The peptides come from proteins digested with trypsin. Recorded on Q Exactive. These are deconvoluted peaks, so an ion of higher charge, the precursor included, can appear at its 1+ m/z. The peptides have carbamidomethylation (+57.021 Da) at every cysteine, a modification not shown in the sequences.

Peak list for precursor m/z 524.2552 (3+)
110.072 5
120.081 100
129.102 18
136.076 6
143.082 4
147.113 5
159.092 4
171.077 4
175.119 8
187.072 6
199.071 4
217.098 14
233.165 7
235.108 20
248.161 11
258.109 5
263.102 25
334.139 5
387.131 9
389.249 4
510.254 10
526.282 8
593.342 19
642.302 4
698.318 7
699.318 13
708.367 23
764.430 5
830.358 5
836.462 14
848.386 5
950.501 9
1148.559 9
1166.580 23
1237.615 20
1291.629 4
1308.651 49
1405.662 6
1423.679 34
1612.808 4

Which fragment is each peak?
120.08 imm(F)
1308.65 y12
1423.68 y13
263.10 b2
1166.58 y10
708.37 y6
1237.62 y11
235.11 a2
593.34 y5
836.46 y7
1148.56 y10-H2O
950.50 y8
526.28 y9^2
175.12 y1
187.07 internal DA
1405.66 y13-H2O
334.14 b3
258.11 internal DAA
143.08 internal AA
389.25 y3
1291.63 y12-NH3

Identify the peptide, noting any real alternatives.
FDAADTNKDGFLTR
Chance of being right: 99%

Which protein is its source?
Reticulocalbin-3 (NEMVEDRAFT_v1g190767, A7SKE6), residues 155 to 168; it is shared, with other genes numbering 1.

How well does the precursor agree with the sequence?
m/z (calc) = 524.2547; error = +0.9 ppm.

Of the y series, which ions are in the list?
y1, y3, y5, y6, y7, y8, y9, y10, y11, y12 and y13.